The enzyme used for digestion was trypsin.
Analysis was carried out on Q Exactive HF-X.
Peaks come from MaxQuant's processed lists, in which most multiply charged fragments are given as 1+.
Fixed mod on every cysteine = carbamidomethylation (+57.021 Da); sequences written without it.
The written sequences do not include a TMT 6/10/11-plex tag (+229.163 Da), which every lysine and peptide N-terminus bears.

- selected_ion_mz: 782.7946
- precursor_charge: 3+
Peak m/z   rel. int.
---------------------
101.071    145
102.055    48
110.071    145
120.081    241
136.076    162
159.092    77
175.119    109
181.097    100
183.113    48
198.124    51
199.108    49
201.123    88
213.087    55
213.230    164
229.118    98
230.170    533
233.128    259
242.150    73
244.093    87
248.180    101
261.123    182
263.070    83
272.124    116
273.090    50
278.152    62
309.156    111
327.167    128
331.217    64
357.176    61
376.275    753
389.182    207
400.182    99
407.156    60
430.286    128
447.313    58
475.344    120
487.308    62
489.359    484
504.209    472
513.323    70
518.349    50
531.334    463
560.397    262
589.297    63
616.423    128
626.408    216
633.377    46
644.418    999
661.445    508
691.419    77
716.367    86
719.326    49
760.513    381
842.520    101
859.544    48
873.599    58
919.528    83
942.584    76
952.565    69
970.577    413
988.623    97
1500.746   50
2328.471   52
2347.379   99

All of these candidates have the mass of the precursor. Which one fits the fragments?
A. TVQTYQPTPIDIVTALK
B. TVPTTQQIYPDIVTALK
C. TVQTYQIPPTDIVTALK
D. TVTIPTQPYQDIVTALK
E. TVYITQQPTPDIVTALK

TVTIPTQPYQDIVTALK, candidate D.

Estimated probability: 99%
Peak labels:
376.275,y1 +K
489.359,y2 +L
560.397,y3 +A
661.445,y4 +T
760.513,y5 +V
873.599,y6 +I
988.623,y7 +D
331.217,b1 +T
430.286,b2 +V
531.334,b3 +T
644.418,b4 +I
842.520,b6 +PT
970.577,b7 +Q
513.323,b3-H2O
626.408,b4-H2O
952.565,b7-H2O
616.423,a4
942.584,a7
181.097,int(PT-H2O)
183.113,int(VT-H2O)
199.108,int(PT)
201.123,int(VT)
229.118,int(DI)
233.128,int(PY-CO)
244.093,int(QD)
261.123,int(PY)
309.156,int(PTQ-H2O)
327.167,int(PTQ)
357.176,int(QDI)
389.182,int(QPY)
407.156,int(YQD)
504.209,int(PYQD)
101.071,immonium Q
136.076,immonium Y
230.170,cleaved tag